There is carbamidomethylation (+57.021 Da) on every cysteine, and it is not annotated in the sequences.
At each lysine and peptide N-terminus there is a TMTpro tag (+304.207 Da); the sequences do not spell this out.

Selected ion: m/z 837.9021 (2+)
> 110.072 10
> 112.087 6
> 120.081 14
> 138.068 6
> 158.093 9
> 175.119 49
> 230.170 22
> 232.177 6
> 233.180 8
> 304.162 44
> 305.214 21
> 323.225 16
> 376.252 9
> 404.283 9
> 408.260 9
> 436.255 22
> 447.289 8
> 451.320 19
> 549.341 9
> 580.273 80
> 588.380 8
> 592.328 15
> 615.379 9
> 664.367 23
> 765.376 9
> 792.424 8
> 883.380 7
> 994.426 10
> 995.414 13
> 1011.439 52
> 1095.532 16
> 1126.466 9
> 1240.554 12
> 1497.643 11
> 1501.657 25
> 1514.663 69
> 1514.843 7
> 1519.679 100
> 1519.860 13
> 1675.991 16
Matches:
* MLDQSTDFEER: confident, 99%
Modified residues: only the fixed ones; Theoretical neutral mass: 1673.7891 Da; Matched intensity: 47%; Bond coverage: 7 of 10; From protein: Smoothelin (SMTN, P53814); Observed mass: 1673.790 Da
What each peak is: 112.09: R-NH3 immonium | 120.08: F immonium | 158.09: y1-NH3+ | 175.12: y1+ | 304.16: y2+ | 305.21: cleaved tag | 408.26: a1+ | 436.26: b1+ | 549.34: b2+ | 580.27: y4+ | 664.37: b3+ | 792.42: b4+ | 883.38: y7+ | 1011.44: y8+ | 1095.53: b7+ | 1126.47: y9+

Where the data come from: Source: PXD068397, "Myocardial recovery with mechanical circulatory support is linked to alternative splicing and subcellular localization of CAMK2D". Sample from Homo sapiens. The proteins underwent trypsin digestion. Instrument | Q Exactive HF-X. The software merged each recognised isotope cluster into one peak at charge 1.